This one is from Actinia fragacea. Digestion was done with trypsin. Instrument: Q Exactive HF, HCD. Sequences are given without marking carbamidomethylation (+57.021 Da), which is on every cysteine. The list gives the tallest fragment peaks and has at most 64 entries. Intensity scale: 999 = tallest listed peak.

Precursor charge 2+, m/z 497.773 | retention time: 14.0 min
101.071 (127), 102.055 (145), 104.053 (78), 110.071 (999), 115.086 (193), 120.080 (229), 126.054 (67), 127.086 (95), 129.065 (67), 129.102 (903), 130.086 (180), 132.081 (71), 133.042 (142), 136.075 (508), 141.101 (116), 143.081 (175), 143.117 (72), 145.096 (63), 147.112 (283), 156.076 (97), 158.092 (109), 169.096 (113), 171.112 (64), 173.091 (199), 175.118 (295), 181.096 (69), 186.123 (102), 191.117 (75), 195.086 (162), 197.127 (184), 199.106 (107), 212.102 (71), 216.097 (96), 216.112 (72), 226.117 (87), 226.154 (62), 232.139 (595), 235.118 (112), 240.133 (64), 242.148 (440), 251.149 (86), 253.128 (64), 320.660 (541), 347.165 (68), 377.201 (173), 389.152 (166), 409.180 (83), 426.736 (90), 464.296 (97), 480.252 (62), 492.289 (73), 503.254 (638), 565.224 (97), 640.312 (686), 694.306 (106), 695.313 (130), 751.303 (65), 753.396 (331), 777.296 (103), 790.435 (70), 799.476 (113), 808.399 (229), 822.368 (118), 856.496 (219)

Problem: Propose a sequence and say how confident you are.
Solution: AAVLHGVN(+0.98)GR, probability 0.99

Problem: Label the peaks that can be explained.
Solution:
110.071 imm. H
115.086 a2
143.081 b2
143.117 AV-CO internal
158.092 y1-NH3
171.112 AV internal
175.118 y1
195.086 HG internal
232.139 y2
242.148 b3
251.149 LH internal
320.660 y6++
347.165 y3
377.201 y7++
409.180 HGVN(+0.98) internal
426.736 y8++
464.296 a5
492.289 b5
503.254 y5
640.312 y6
753.396 y7

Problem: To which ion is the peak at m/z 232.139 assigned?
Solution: The peak at m/z 232.139 comes from y2, that is, the last 2 residues (GR), charge 1+.